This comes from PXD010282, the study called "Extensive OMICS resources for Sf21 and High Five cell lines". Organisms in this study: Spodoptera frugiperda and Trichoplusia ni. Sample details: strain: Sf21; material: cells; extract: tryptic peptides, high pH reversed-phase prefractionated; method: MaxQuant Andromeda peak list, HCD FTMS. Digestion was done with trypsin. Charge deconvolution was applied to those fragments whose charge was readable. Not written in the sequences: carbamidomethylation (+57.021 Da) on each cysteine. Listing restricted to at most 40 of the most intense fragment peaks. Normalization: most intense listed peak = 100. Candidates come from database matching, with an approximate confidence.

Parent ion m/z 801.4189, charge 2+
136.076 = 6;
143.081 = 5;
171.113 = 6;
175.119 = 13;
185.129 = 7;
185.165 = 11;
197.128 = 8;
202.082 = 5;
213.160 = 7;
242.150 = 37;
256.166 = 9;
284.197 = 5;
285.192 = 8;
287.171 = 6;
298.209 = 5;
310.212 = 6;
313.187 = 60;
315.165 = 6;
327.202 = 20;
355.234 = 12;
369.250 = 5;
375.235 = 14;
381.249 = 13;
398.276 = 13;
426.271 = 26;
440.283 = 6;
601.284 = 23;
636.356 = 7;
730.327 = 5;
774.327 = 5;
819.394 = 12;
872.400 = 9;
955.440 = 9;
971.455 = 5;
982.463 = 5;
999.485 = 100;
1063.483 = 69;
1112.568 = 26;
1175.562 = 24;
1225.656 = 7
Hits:
* AAVAILPM(ox)GTGNDLSR | 99%
Modified residues: oxidation on M8
Calculated monoisotopic mass: 1600.8243 Da
Precursor mass error: -0.7 ppm
Matched intensity: 67%
Bonds covered: 9 of 15
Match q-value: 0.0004
Order taken from the database: P7-M8, G9-N12, L14-S15
Assigned peaks: 143.081 -> b2, 171.113 -> internal AV, 175.119 -> y1, 185.129 -> internal AI, 242.150 -> b3, 284.197 -> internal VAI, 285.192 -> a4, 313.187 -> b4, 355.234 -> internal AVAI, 375.235 -> y3, 398.276 -> a5, 426.271 -> b5, 819.394 -> y8, 999.485 -> y10-CH4SO, 1063.483 -> y10, 1112.568 -> b12, 1225.656 -> y12-CH4SO